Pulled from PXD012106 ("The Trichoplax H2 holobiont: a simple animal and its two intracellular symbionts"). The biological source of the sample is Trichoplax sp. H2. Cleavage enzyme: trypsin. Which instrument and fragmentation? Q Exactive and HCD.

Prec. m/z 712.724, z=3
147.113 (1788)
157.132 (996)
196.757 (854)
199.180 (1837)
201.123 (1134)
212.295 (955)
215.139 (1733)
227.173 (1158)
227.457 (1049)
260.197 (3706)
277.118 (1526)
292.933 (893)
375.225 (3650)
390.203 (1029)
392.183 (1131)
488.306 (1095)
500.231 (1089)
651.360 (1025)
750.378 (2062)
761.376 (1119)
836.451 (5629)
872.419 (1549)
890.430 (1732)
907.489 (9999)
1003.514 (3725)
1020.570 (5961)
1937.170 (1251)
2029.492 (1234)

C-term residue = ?
Lysine, symbol K.

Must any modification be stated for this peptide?
No modifications to list.

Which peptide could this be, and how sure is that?
VDQGTLFEIILAANYLDIK (prob. 99%)

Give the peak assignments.
- 907.489: y_8
- 1020.570: y_9
- 836.451: y_7
- 1003.514: b_9
- 260.197: y_2
- 375.225: y_3
- 199.180: int(II-CO)
- 147.113: y_1
- 215.139: int(TL)
- 890.430: b_8
- 872.419: b_8-H2O
- 277.118: int(FE)
- 227.173: int(II)
- 392.183: int(YLD)
- 761.376: b_7
- 488.306: y_4
- 390.203: int(LFE)
- 651.360: y_5

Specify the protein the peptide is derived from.
Skp1-related protein (TRIADDRAFT_63284, B3RW23, Trichoplax adhaerens), residues 101 to 119 (shared; other genes: 1).

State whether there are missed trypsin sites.
None present.

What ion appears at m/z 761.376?
That peak, m/z 761.376, is b_7: the first 7 residues (VDQGTLF), charge 1+.